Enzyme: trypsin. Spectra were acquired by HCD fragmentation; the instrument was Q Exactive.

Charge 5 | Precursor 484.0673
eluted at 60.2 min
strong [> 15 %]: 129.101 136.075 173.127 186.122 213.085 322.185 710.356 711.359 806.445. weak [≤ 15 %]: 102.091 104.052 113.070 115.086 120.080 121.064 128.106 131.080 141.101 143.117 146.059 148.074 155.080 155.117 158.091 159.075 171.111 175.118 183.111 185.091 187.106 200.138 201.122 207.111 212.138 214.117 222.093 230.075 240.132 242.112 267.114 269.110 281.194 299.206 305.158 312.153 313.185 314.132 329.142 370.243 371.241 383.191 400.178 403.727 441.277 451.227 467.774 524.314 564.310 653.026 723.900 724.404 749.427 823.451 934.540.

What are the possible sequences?
TGTVTPDVAKAVNDIKGGKIEFR - 0.99

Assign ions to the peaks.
{"y1": 175.118, "y2": 322.185, "y3": 451.227, "y4": 564.310, "y6": 749.427, "y7": 806.445, "y7++": 403.727, "y8": 934.540, "y8++": 467.774, "y9++": 524.314, "y13++": 723.900, "y18+++": 653.026, "b2": 159.075, "y1-NH3": 158.091, "y2-NH3": 305.158, "b3-H2O": 242.112, "a2": 131.080, "int. VAK": 299.206, "int. PDV": 312.153, "int. TPD": 314.132, "int. VND": 329.142, "int. VAKA": 370.243, "int. PDVA": 383.191, "int. AVND": 400.178, "immonium F": 120.080, "y13++ isotope": 724.404}

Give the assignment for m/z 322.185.
The ion observed at m/z 322.185 is y2. It represents the last 2 residues (FR), charge 1+.

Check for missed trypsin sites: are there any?
3 in total, after K10, K16 and K19.

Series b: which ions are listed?
b2.

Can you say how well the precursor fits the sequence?
The computed m/z is 484.0697; the error is therefore -5.0 ppm.